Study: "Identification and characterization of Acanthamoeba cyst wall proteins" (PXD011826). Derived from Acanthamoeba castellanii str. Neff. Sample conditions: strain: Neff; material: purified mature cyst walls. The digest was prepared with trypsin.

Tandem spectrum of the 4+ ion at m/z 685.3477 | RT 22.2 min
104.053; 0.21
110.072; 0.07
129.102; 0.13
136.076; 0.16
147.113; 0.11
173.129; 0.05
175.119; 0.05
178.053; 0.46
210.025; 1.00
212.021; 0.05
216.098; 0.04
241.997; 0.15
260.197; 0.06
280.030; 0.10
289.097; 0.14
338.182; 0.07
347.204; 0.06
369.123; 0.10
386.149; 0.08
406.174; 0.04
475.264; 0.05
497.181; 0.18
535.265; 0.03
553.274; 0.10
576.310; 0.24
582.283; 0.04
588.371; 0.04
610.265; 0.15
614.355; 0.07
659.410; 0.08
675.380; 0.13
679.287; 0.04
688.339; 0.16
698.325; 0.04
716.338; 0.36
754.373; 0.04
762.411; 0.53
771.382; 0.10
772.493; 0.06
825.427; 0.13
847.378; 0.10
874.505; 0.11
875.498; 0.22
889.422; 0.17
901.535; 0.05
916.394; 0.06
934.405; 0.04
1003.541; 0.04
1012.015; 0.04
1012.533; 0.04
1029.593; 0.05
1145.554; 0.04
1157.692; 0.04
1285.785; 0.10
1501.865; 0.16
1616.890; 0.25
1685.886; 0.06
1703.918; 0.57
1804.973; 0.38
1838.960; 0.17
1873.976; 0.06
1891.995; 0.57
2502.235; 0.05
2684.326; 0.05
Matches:
* SLHSQYMSTSDTDKKQELANTLIK 0.99
Theoretical neutral mass: 2737.3593 Da
Error: +0.9 ppm
Backbone bonds with an ion: 17 of 23
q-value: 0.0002
From protein: Hemerythrin hhe cation binding subfamily protein (ACA1_272250, L8HFD2)
Position in protein: 19-42
Organism: Acanthamoeba castellanii
Identified fragments: 147.113 is y1; 260.197 is y2; 588.371 is y5; 659.410 is y6; 772.493 is y7; 901.535 is y8; 1029.593 is y9; 1157.692 is y10; 1285.785 is y11; 1501.865 is y13; 1616.890 is y14; 1703.918 is y15; 1804.973 is y16; 1891.995 is y17; 1012.015 is y18++; 338.182 is b3; 553.274 is b5; 716.338 is b6; 847.378 is b7; 934.405 is b8; 129.102 is y1-H2O; 1873.976 is y17-H2O; 535.265 is b5-H2O; 698.325 is b6-H2O; 916.394 is b8-H2O; 173.129 is a2; 688.339 is a6; 216.098 is internal SQ; 104.053 is imm. M; 110.072 is imm. H; 136.076 is imm. Y